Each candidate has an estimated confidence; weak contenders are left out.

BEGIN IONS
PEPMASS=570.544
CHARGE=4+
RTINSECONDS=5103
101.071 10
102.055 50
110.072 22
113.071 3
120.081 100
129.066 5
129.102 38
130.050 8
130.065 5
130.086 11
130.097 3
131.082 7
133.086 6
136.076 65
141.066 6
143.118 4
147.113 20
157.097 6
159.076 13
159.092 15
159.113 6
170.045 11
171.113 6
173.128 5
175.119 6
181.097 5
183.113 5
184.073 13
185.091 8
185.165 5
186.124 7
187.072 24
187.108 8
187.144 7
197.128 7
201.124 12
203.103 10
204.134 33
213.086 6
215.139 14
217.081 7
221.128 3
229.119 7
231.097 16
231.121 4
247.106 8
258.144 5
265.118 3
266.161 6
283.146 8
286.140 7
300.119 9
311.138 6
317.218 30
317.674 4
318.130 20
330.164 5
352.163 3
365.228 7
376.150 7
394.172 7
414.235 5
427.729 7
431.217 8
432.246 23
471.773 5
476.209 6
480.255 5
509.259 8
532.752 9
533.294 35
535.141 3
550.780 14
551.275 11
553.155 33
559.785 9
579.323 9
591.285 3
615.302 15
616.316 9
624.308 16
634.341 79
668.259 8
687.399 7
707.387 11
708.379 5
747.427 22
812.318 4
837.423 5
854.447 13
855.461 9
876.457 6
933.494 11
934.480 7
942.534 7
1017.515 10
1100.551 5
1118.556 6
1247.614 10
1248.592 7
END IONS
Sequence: KHVDVQFYTEVGEITTDLGK
Confidence in the match: 99%
PTMs: none; Theoretical neutral mass: 2278.1481 Da; From protein: FACT complex subunit spt16 (dre4, Q8IRG6); Protein positions: 740-759
Annotated peaks: 147.113 y(1) +K; 204.134 y(2) +G; 317.218 y(3) +L; 159.113 y(3)(2+); 432.246 y(4) +D; 533.294 y(5) +T; 634.341 y(6) +T; 317.674 y(6)(2+); 747.427 y(7) +I; 876.457 y(8) +E; 933.494 y(9) +G; 266.161 b(2) +KH; 365.228 b(3) +V; 480.255 b(4) +D; 579.323 b(5) +V; 707.387 b(6) +Q; 854.447 b(7) +F; 427.729 b(7)(2+); 1017.515 b(8) +Y; 509.259 b(8)(2+); 1118.556 b(9) +T; 559.785 b(9)(2+); 1247.614 b(10) +E; 624.308 b(10)(2+); 129.102 y(1)-H2O; 130.086 y(1)-NH3; 186.124 y(2)-H2O; 187.108 y(2)-NH3; 414.235 y(4)-H2O; 258.144 y(5)-H2O(2+); 837.423 b(7)-NH3; 1100.551 b(9)-H2O; 550.780 b(9)-H2O(2+); 551.275 b(9)-NH3(2+); 615.302 b(10)-H2O(2+); 143.118 internal LG-CO; 157.097 internal VG; 159.076 internal GE-CO; 171.113 internal LG; 185.091 internal TT-H2O; 187.072 internal GE; 187.144 internal IT-CO; 197.128 internal IT-H2O; 201.124 internal EV-CO; 203.103 internal TT; 213.086 internal TE-H2O; 215.139 internal IT; 217.081 internal TD; 229.119 internal EV; 231.097 internal TE; 247.106 internal YT-H2O; 265.118 internal YT; 283.146 internal FY-CO; 286.140 internal EVG; 300.119 internal TTD-H2O; 311.138 internal FY; 318.130 internal TTD; 330.164 internal TEV; 352.163 internal HVD; 431.217 internal ITTD; 101.071 imm. Q; 102.055 imm. E; 110.072 imm. H; 120.081 imm. F; 136.076 imm. Y

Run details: This one is from Drosophila melanogaster. Protease used: trypsin. Peptides were fragmented with HCD and the spectra were recorded on Q Exactive.